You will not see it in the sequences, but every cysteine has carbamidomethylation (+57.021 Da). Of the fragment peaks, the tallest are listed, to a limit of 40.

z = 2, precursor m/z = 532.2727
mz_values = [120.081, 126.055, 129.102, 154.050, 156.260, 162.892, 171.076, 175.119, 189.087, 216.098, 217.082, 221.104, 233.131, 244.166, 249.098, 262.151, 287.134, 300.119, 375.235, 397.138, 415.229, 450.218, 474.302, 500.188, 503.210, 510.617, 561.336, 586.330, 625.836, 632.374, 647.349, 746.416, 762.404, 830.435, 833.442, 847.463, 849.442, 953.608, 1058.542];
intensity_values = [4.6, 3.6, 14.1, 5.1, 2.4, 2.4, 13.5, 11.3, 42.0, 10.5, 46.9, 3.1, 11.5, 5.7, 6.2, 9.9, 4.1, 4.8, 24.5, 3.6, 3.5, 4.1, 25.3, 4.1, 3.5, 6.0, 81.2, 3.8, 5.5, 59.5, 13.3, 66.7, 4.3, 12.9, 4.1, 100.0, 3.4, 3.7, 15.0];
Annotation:
m/z 175.12: y1
m/z 262.15: y2
m/z 375.24: y3
m/z 474.30: y4
m/z 561.34: y5
m/z 632.37: y6
m/z 746.42: y7
m/z 847.46: y8
m/z 217.08: b2
m/z 503.21: b5
m/z 830.44: y8-NH3
m/z 415.23: y8-H2O 2+
m/z 300.12: b3-H2O
m/z 189.09: a2
m/z 216.10: internal TN
m/z 287.13: internal TNA
Proposed peptide: SETNASVLSR 0.99
Elemental formula: C42H74N14O18 | Calculated monoisotopic mass: 1062.5306 Da | Mass error: +0.3 ppm | Residues whose order the peaks leave open: S1-E2

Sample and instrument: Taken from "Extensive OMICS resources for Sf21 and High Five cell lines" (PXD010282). Species in the dataset: Spodoptera frugiperda and Trichoplusia ni. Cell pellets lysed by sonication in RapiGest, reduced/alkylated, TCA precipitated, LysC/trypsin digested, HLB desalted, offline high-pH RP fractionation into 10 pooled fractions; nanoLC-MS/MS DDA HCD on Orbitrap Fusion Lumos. Experimental condition: strain: High Five; material: cells; extract: tryptic peptides, high pH reversed-phase prefractionated; method: MaxQuant Andromeda peak list, HCD FTMS. The protease here was trypsin. These are deconvoluted peaks, so an ion of higher charge, the precursor included, can appear at its 1+ m/z.